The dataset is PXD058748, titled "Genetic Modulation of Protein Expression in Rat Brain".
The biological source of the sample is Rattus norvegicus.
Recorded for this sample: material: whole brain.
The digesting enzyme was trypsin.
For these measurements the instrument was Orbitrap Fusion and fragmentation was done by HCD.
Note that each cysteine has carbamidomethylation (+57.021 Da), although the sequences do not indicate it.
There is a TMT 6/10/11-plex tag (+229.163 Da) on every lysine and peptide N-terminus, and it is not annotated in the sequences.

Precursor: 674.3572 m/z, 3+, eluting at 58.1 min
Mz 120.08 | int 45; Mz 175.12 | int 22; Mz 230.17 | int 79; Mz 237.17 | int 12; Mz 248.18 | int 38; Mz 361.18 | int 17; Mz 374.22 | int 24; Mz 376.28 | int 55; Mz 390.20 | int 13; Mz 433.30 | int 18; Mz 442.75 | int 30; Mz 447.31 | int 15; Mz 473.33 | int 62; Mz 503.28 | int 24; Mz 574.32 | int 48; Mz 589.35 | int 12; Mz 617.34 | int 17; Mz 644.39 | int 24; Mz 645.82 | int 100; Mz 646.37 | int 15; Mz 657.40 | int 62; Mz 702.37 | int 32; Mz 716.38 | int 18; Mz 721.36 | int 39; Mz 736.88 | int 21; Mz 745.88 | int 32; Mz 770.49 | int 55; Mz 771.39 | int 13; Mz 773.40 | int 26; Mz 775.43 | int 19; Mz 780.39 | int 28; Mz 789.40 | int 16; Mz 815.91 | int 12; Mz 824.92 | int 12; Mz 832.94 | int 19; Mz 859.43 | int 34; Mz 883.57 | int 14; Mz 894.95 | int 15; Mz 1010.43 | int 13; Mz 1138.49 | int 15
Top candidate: CLAM[Oxidation]CEQILGALLQR (very high)
Formula: C82[13C]4H150N23[15N]O25S3; Precursor error: +1.3 ppm; Bond coverage: 9 of 14; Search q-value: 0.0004; Taxon: Rattus norvegicus
Peak annotations: 175.12 [y1]; 230.17 [whole tag]; 390.20 [b1]; 503.28 [b2]; 574.32 [b3]; 657.40 [y6]; 721.36 [b4]; 770.49 [y7]; 883.57 [y8]; 1010.43 [b6]; 1138.49 [b7]